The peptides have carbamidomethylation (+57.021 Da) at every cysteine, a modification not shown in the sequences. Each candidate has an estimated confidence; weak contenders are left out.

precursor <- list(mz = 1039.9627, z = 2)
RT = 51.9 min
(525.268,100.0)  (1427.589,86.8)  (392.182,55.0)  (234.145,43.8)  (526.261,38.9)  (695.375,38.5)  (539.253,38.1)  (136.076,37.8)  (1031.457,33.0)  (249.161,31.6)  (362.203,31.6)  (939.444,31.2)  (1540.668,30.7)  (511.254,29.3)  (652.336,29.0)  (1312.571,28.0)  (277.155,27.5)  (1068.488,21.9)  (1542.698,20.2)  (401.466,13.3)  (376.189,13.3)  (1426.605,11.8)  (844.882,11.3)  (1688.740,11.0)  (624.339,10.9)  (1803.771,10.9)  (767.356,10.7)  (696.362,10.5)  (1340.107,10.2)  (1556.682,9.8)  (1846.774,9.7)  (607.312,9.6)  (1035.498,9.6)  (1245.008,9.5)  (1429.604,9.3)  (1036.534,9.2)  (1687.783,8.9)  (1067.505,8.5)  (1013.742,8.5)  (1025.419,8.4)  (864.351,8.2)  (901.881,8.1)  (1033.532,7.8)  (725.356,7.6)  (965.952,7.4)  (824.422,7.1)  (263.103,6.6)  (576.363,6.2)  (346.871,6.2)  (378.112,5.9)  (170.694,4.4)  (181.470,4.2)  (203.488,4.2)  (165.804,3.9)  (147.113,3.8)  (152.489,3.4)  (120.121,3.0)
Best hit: YLDFLDDEEDQ[+0.9840]GIYQSK (0.99)
Modifications: deamidation on Q11; Formula: C92H131N19O36; Monoisotopic mass: 2077.9004 Da; Error: +5.0 ppm; Matched intensity: 71%; Bonds covered: 13 of 16; Species: Homo sapiens
Fragment matches: 136.076 is imm Y; 147.113 is y1; 234.145 is y2; 249.161 is a2; 263.103 is internal DF; 277.155 is b2; 362.203 is y3; 376.189 is internal LDF; 392.182 is b3; 511.254 is a4; 525.268 is y4; 539.253 is b4; 624.339 is a5; 652.336 is b5; 695.375 is y6; 767.356 is b6; 824.422 is y7; 901.881 is y15++; 939.444 is y8; 1031.457 is parent-NH3++; 1068.488 is y9; 1312.571 is y11; 1427.589 is y12; 1540.668 is y13

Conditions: Material from Homo sapiens was analysed. The technique used to fragment the peptides was HCD.